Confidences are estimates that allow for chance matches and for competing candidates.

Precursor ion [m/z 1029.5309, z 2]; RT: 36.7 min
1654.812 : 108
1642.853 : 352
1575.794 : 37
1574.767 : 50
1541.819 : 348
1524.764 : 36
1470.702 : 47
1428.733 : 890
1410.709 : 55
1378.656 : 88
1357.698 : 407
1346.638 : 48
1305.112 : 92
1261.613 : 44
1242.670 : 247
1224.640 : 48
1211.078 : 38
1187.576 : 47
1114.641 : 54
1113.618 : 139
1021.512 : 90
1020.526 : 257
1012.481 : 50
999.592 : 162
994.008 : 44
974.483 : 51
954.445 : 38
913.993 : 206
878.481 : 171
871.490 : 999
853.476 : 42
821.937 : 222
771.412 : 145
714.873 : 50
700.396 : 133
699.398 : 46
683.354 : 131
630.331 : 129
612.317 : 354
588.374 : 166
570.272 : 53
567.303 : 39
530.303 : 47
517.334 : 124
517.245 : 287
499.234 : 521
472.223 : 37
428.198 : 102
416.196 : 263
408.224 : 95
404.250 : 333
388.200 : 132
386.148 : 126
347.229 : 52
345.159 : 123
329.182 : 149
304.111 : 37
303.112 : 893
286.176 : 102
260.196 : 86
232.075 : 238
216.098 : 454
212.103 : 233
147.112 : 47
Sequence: AC(+57.02)ALTIADENKPGEAIGSIK
How sure: confident
Modified residues: carbamidomethylation on C2 | Chemical formula: C87H148N24O31S | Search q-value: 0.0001 | Source protein: Succinate dehydrogenase [ubiquinone] flavoprotein subunit, mitochondrial (PSYICH_LOCUS6849, A0A9P0CTY8) | Precursor neutral mass: 2057.047 Da | Stretches of unproven order: P12-E14
Assignments: 147.112 y1 | 232.075 b2 | 260.196 y2 | 286.176 internal-ALT | 303.112 b3 | 329.182 internal-AIGS | 345.159 internal-C(+57.02)AL | 347.229 y3 | 388.200 a4 | 404.250 y4 | 416.196 b4 | 499.234 b5-H2O | 517.245 b5 | 517.334 y5 | 588.374 y6 | 612.317 b6-H2O | 630.331 b6 | 683.354 b7-H2O | 699.398 y7-H2O | 700.396 y7-NH3 | 714.873 y14++ | 771.412 y15++ | 821.937 y16++ | 853.476 y9-H2O | 871.490 y9 | 878.481 y17++ | 913.993 y18++ | 994.008 y19++ | 999.592 y10 | 1020.526 prec-H2O++ | 1113.618 y11 | 1187.576 b11 | 1242.670 y12 | 1357.698 y13 | 1410.709 y14-H2O | 1428.733 y14 | 1470.702 b14 | 1541.819 y15 | 1642.853 y16 | 1654.812 b16

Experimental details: The biological material was derived from Psylliodes chrysocephalus. Protein digestion was performed with trypsin. Tandem mass spectra were obtained on Q Exactive by means of HCD fragmentation.